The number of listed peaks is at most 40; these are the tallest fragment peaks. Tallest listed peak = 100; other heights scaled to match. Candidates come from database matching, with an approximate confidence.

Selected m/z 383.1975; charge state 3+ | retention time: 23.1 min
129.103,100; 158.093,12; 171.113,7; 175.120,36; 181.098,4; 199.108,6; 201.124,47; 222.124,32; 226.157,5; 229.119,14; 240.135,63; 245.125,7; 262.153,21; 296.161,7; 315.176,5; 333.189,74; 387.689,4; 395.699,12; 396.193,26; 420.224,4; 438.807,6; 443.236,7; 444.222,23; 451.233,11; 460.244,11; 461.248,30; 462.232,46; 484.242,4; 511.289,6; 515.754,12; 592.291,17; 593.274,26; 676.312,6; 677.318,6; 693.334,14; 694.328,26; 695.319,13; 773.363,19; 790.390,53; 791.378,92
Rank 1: VEKPTMQ[Deamidated]ASR
P(correct): 99%
Alternatives: -
Calculated mass: 1146.5703 Da | Explained intensity: 59% | Protein: Ras-related protein Rab-31 (RAB31, Q13636) | Protein positions: 183-192 | Neutral mass: 1146.571 Da | Order not shown by the fragments: V1-E2
Peak labels:
y(1)-NH3: 158.093
int PT-CO: 171.113
y(1): 175.120
int PT-H2O: 181.098
int PT: 199.108
a(2): 201.124
int KP: 226.157
b(2): 229.119
y(2)-NH3: 245.125
y(2): 262.153
y(3)-H2O: 315.176
y(3): 333.189
y(7)++: 396.193
y(4)-H2O: 444.222
y(8)-H2O++: 451.233
y(8)++: 460.244
y(4): 462.232
y(9)-H2O++: 515.754
y(5): 593.274
y(6)-H2O: 676.312
y(6): 694.328
y(7)-H2O: 773.363
y(7): 791.378

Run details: The specimen is from Homo sapiens. Digestion of the proteins employed trypsin. The method of fragmentation was HCD.